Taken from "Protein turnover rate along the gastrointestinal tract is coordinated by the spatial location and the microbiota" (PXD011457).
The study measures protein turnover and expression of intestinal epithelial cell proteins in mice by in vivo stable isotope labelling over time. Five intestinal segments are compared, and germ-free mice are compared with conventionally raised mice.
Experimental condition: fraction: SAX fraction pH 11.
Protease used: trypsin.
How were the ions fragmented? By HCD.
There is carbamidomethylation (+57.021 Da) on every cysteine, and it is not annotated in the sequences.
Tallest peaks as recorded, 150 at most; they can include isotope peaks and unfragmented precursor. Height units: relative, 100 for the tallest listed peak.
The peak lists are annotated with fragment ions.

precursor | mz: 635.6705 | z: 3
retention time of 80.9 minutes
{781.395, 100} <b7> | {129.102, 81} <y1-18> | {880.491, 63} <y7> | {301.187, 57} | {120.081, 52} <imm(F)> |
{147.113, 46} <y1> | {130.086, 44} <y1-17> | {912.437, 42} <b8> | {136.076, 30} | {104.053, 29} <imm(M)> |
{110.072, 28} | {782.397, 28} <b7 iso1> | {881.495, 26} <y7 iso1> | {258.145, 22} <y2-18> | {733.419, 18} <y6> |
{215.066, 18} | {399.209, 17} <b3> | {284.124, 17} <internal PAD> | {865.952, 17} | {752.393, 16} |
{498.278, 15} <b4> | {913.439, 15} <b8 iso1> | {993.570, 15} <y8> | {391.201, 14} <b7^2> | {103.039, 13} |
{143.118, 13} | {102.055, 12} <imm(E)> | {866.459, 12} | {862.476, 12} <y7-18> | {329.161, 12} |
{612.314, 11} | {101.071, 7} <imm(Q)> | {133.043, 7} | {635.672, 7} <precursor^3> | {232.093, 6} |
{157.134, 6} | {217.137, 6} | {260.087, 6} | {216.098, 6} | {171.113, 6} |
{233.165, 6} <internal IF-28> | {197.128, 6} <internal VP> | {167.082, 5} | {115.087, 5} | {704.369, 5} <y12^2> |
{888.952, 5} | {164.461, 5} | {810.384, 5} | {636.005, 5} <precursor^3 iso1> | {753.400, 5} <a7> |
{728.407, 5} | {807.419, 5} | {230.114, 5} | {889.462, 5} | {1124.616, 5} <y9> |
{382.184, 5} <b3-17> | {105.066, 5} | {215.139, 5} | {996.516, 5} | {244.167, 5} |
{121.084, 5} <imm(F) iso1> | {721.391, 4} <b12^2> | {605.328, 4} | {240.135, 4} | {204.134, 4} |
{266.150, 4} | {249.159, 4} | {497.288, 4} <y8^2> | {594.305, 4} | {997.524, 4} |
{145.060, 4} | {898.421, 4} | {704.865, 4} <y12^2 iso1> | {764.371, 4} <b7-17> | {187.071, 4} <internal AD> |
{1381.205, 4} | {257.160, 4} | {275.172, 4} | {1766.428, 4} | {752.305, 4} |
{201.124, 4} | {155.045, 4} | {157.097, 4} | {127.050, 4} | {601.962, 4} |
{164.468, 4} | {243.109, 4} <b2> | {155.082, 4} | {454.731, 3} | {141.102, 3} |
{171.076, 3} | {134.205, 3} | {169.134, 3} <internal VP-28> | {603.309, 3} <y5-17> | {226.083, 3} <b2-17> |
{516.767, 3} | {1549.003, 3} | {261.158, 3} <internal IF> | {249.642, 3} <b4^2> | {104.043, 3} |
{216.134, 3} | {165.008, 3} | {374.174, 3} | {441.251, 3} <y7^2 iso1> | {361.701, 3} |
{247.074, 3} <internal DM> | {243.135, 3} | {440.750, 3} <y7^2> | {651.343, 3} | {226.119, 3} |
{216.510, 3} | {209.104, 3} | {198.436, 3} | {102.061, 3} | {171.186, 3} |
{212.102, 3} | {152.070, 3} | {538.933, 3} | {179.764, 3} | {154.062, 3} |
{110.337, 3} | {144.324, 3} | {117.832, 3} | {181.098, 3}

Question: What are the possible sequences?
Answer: NQRVPADMIFLRTSEK
ID confidence: confident

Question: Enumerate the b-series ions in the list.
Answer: b2, b3, b4, b7, b8 and b12.

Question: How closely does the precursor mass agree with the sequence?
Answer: Taking 635.6719 as the calculated m/z, the error equals -2.2 ppm.

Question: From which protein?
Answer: Probable phospholipid-transporting ATPase IIA (Atp9a, O70228), residues 166 to 181.